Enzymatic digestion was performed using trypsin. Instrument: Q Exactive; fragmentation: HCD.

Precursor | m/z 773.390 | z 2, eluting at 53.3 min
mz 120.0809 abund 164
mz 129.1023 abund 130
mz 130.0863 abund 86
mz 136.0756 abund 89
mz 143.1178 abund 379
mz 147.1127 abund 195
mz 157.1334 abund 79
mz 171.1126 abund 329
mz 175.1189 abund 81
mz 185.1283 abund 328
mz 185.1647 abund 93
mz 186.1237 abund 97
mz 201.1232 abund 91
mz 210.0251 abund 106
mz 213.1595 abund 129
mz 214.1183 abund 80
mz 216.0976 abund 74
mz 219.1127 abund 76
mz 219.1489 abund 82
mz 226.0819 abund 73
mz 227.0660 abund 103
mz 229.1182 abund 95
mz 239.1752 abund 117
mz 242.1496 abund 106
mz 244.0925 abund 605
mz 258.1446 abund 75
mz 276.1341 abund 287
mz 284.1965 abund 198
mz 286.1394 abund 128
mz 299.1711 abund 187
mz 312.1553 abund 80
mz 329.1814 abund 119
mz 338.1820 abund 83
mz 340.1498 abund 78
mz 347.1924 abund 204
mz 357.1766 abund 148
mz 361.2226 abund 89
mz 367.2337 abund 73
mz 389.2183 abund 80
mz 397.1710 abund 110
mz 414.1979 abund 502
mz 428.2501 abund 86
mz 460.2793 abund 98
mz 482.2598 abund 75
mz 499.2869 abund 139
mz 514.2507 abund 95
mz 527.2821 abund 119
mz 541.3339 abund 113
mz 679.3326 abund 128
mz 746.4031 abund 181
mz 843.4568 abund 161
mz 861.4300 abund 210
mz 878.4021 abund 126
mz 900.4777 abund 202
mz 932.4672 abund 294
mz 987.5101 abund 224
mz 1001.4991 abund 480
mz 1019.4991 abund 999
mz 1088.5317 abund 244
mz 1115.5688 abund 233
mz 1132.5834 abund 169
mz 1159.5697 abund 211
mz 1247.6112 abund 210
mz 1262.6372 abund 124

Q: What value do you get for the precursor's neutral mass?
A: Mass (neutral) 1544.765 Da, computed as (m/z − 1.00728) × 2.

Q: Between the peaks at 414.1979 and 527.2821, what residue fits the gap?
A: gap=113.0842; residue=leucine or isoleucine (L/I); residue mass=113.0841

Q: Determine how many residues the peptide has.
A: 15 residues in total.

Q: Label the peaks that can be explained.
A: 1019.4991 -> y10+, 244.0925 -> int. QD, 414.1979 -> b4+, 143.1178 -> a2+, 171.1126 -> b2+, 185.1283 -> int. AL, 932.4672 -> y9+, 861.4300 -> y8+, 1247.6112 -> y12+, 347.1924 -> y3+, 147.1127 -> y1+, 299.1711 -> b3+, 746.4031 -> y7+, 1132.5834 -> y11+, 357.1766 -> int. LQD, 499.2869 -> a5+, 129.1023 -> y1-H2O+, 679.3326 -> y13-H2O++, 527.2821 -> b5+, 329.1814 -> y3-H2O+, 397.1710 -> b4-NH3+, 242.1496 -> int. LQ, 460.2793 -> y4+, 229.1182 -> int. DI, 201.1232 -> int. IS, 130.0863 -> y1-NH3+, 157.1334 -> int. AL-CO, 258.1446 -> y2-H2O+, 216.0976 -> int. TN

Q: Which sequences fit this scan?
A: GLQDISADTNALAEK (firm)

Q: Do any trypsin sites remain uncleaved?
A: No missed sites.

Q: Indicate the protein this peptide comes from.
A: Acetyltransferase component of pyruvate dehydrogenase complex (PLOB_00002052, A0ABN8Q5H4), residues 386 to 400.

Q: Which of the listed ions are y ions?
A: y1, y3, y4, y7, y8, y9, y10, y11 and y12.